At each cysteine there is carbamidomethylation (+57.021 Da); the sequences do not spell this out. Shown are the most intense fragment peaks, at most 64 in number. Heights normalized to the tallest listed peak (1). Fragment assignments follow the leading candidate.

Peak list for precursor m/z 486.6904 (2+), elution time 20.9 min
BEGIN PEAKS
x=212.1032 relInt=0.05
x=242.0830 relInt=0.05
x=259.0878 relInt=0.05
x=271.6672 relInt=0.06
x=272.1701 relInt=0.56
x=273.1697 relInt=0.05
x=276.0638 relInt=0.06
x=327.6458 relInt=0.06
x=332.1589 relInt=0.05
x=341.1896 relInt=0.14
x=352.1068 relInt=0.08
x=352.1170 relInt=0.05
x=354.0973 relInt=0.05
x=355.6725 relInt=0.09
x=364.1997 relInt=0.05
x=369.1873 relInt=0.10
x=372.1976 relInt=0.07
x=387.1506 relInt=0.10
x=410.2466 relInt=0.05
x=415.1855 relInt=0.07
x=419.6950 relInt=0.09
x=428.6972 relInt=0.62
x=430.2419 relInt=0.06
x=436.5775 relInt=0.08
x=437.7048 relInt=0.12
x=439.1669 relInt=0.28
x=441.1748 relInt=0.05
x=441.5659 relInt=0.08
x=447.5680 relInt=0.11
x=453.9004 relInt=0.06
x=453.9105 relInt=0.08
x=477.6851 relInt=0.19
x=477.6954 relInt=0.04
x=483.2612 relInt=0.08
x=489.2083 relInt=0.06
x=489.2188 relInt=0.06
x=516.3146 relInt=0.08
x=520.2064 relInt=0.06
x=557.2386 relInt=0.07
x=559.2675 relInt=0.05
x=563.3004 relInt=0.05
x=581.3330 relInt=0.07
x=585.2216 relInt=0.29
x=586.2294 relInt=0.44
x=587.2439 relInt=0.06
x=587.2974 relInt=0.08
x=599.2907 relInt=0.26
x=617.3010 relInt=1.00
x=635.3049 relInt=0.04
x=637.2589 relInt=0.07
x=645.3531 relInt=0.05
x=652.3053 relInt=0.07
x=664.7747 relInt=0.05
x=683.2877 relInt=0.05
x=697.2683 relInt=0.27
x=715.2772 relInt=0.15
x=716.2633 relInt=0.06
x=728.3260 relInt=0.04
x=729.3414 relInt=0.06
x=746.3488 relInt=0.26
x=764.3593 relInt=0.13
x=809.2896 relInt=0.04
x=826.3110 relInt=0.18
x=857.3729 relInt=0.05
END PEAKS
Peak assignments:
y2 272.17
y3-H3PO4 341.19
b3 387.15
precursor-H3PO4²⁺ 437.70
y3 439.17
precursor-H2O²⁺ 477.69
y4 586.23
y5-H3PO4 617.30
y5-H2O 697.27
y5 715.28
y6-H3PO4 746.35
y6-H2O 826.31
Interpretation: QEEFS[Phospho]PR (very high, 99%)
Modified residues: phosphorylation on S5 | Molecular formula: C38H58N11O17P | Theoretical neutral mass: 971.3750 Da | Matched intensity: 46% | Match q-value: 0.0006 | Taxon: Homo sapiens | Measured neutral mass: 971.366 Da | Order taken from the database: Q1-E2, P6-R7

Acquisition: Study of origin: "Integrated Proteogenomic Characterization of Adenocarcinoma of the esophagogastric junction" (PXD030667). organism=Homo sapiens. enzyme=trypsin. The experiment used autoflex as its mass spectrometer.